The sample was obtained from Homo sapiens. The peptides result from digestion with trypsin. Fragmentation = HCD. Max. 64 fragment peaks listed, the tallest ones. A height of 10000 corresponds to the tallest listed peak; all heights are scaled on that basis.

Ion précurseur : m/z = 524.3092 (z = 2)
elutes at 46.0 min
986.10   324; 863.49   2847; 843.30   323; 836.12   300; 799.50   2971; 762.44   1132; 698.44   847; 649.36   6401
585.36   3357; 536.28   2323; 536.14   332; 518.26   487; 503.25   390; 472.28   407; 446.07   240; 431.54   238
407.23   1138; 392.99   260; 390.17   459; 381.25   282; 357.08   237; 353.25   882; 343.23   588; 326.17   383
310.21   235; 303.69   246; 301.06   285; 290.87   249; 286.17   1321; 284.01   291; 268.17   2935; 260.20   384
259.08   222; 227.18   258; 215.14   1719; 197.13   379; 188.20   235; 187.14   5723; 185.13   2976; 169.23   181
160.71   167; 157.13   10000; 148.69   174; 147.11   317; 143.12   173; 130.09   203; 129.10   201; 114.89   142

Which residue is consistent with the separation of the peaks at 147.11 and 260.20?
Observed difference: 113.09. Matching residue: leucine or isoleucine (L/I). Residue mass: 113.08.

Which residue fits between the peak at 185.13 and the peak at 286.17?
The spacing comes out at 101.04. That corresponds to threonine (T), residue mass 101.05.

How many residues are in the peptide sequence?
9 residues long.

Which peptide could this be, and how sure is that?
AITILEM(ox)IK (0.99)

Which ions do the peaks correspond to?
129.10: y_1-H2O | 130.09: y_1-NH3 | 147.11: y_1 | 157.13: a_2 | 185.13: b_2 | 187.14: internal-IT-CO | 197.13: internal-IT-H2O | 215.14: internal-IT | 227.18: internal-IL | 260.20: y_2 | 268.17: b_3-H2O | 286.17: b_3 | 343.23: y_3-CH4SO | 381.25: b_4-H2O | 390.17: internal-LEM(ox) | 407.23: y_3 | 472.28: y_4-CH4SO | 503.25: internal-ILEM(ox) | 518.26: y_4-H2O | 536.28: y_4 | 585.36: y_5-CH4SO | 649.36: y_5 | 698.44: y_6-CH4SO | 762.44: y_6 | 863.49: y_7